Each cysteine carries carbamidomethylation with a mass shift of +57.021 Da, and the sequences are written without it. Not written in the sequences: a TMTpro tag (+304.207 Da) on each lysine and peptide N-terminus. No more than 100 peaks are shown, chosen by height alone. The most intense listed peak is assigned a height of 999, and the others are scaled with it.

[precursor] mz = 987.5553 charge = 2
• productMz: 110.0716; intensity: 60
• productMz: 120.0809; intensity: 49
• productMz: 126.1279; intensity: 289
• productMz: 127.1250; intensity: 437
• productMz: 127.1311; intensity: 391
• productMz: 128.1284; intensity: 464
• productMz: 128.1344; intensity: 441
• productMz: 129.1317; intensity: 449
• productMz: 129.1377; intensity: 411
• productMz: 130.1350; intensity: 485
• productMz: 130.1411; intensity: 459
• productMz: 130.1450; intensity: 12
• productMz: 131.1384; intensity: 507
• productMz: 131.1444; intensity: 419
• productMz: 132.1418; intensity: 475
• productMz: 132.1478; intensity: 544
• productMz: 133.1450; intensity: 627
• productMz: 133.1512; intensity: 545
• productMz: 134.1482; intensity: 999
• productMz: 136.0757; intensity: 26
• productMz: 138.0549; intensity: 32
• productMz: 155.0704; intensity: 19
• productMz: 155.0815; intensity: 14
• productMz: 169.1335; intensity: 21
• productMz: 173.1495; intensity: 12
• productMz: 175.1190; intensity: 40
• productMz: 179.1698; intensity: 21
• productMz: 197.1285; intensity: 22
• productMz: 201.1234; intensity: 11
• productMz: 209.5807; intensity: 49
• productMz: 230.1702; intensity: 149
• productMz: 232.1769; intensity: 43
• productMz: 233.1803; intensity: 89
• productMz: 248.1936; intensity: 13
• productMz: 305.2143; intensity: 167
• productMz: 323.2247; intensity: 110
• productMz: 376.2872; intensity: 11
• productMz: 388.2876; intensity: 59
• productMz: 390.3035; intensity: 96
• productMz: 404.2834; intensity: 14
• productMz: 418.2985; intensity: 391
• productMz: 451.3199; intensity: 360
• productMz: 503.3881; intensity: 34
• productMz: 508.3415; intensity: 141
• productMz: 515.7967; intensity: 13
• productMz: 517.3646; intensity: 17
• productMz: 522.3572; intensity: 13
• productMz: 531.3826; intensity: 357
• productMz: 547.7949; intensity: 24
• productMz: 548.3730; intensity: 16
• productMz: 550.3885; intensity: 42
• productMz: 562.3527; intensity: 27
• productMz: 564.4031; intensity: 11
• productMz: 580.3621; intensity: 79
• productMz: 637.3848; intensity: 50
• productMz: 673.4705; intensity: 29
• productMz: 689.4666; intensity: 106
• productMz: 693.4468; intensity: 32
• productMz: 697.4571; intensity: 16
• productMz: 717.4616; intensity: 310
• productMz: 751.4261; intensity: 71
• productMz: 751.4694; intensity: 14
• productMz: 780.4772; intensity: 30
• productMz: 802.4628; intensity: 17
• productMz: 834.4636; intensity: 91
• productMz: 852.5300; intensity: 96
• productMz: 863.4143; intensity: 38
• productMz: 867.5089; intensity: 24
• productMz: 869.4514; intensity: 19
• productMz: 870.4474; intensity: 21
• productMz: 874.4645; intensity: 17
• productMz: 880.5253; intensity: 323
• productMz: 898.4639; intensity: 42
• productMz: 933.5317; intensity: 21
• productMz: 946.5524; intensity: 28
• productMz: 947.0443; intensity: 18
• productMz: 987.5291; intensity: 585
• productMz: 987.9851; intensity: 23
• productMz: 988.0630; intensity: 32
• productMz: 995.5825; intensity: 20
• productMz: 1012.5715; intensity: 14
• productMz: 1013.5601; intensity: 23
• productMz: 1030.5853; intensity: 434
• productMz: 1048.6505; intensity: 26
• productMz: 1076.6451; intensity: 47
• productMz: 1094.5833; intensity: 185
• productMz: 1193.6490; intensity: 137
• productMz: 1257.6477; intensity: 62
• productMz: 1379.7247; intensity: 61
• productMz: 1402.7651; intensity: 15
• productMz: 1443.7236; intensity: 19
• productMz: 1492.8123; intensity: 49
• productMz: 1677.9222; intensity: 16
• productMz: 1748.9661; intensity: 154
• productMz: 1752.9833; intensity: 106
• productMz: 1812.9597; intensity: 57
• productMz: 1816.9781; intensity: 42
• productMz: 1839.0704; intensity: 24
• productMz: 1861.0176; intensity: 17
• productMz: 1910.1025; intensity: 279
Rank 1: LLWYPVM[Oxidation]NEGK
Certainty: 0.99
Mods: oxidation on M7
Calculated monoisotopic mass: 1973.0942 Da
Error: +1.0 ppm
Intensity explained: 81%
Protein's organism: Python bivittatus
Marked peaks:
- reporter ion, 126.1279
- reporter ion, 127.1250
- reporter ion, 127.1311
- reporter ion, 128.1284
- reporter ion, 128.1344
- reporter ion, 129.1317
- reporter ion, 129.1377
- reporter ion, 130.1350
- reporter ion, 130.1411
- reporter ion, 130.1450
- reporter ion, 131.1384
- reporter ion, 131.1444
- reporter ion, 132.1418
- reporter ion, 132.1478
- reporter ion, 133.1450
- reporter ion, 133.1512
- reporter ion, 134.1482
- Y immonium, 136.0757
- internal PV-CO, 169.1335
- internal PV, 197.1285
- cleaved tag, 305.2143
- a1, 390.3035
- b1, 418.2985
- y1, 451.3199
- a2, 503.3881
- y2, 508.3415
- y7-CH4SO++, 515.7967
- b2, 531.3826
- y7++, 547.7949
- y3, 637.3848
- a3, 689.4666
- b3, 717.4616
- y4, 751.4261
- y5-CH4SO, 834.4636
- a4, 852.5300
- b4, 880.5253
- y5, 898.4639
- y6-CH4SO, 933.5317
- y7-CH4SO, 1030.5853
- a6, 1048.6505
- b6, 1076.6451
- y7, 1094.5833
- y8-CH4SO, 1193.6490
- y8, 1257.6477
- y9-CH4SO, 1379.7247
- b9-CH4SO, 1402.7651
- y9, 1443.7236
- y10-CH4SO, 1492.8123

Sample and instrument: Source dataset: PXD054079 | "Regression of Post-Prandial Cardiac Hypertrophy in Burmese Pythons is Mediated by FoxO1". Species: Python bivittatus. Conditions of this sample: material: heart ventricle tissue; mixed: pooled feeding timepoints (TMT multiplex). The proteins underwent trypsin digestion. Instrument for these spectra: Q Exactive HF-X. Processing: isotope clusters collapsed and converted to charge 1; other peaks left as measured.